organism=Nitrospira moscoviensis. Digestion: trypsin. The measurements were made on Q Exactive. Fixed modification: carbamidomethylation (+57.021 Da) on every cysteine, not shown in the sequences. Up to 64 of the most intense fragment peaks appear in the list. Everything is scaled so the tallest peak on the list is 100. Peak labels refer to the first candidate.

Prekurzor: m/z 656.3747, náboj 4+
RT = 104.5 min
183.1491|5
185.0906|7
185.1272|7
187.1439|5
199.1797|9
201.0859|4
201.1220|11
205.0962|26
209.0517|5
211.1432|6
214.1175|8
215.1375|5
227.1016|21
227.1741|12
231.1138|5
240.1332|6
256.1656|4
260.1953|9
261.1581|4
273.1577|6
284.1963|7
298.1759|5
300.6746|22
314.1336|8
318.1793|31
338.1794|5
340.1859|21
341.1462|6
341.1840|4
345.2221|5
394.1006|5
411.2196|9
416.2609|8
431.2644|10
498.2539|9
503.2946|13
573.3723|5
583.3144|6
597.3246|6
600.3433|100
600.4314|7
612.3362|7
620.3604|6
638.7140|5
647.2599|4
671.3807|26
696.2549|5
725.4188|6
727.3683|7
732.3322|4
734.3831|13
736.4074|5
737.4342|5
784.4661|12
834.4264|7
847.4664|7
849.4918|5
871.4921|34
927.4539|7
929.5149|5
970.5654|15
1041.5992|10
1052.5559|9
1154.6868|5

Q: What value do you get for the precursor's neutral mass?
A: Result 2621.470 Da; calc: (m/z − 1.00728) × 4.

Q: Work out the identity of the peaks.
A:
SP internal	185.0906
LA internal	185.1272
LL-CO internal	199.1797
AE internal	201.0859
LS internal	201.1220
b2+	205.0962
PE internal	227.1016
LL internal	227.1741
FL internal	261.1581
GIL internal	284.1963
LSP internal	298.1759
y6++	300.6746
SPE internal	314.1336
b3+	318.1793
PEL internal	340.1859
y3+	345.2221
PELA internal	411.2196
y4+	416.2609
b4+	431.2644
y5+	503.2946
y6-NH3+	583.3144
PELAVS internal	597.3246
y6+	600.3433
y7+	671.3807
y8+	784.4661
y9+	871.4921
b9+	929.5149
y10+	970.5654
y11+	1041.5992
y12+	1154.6868

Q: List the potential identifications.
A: GFLLLAEQGILSPELAVSLAPSAGLR [99%]

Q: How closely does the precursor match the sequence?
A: The expected m/z is 656.3771, making the error -3.6 ppm.

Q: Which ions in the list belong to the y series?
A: y3, y4, y5, y6, y7, y8, y9, y10, y11 and y12.

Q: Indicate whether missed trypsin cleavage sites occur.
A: There are none.

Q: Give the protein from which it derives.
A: DUF86 domain-containing protein (NITMOv2_2742, A0A0K2GEW4), residues 77 to 102.